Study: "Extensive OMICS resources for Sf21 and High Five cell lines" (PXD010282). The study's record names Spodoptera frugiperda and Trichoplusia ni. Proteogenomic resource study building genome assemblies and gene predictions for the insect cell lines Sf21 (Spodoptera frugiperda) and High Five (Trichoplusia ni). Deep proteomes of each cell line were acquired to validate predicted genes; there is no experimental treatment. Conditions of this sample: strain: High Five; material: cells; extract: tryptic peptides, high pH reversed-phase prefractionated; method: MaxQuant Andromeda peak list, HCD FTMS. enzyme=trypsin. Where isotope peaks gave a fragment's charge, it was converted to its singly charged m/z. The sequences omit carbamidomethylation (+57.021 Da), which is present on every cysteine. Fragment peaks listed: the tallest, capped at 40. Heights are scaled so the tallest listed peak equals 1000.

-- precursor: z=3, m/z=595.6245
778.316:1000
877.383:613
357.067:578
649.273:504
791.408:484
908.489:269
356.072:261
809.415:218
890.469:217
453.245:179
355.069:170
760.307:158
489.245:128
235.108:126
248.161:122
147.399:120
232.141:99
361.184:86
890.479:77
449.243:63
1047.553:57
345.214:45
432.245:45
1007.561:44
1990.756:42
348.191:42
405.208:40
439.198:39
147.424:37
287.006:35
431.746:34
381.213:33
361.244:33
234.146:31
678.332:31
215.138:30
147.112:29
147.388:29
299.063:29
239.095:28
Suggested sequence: ITHTPTGTVVECQEGR - 0.99
Precursor mass error: -0.4 ppm; Bond coverage: 9 of 15; Neutral mass: 1783.852 Da; Stretches of unproven order: I1-T2, H3-T4, P5-T8, G15-R16
Peak assignments: y2 +GR = 232.14, y3 +E = 361.18, y4 +Q = 489.25, y5 +C = 649.27, y6 +E = 778.32, y7 +V = 877.38, y7^2 = 439.20, b2 +IT = 215.14, b4 +HT = 453.25, b8 = 809.42, b8^2 = 405.21, b9 +V = 908.49, b10 +V = 1007.56, y6-18 = 760.31, b8-18 = 791.41, b9-18 = 890.47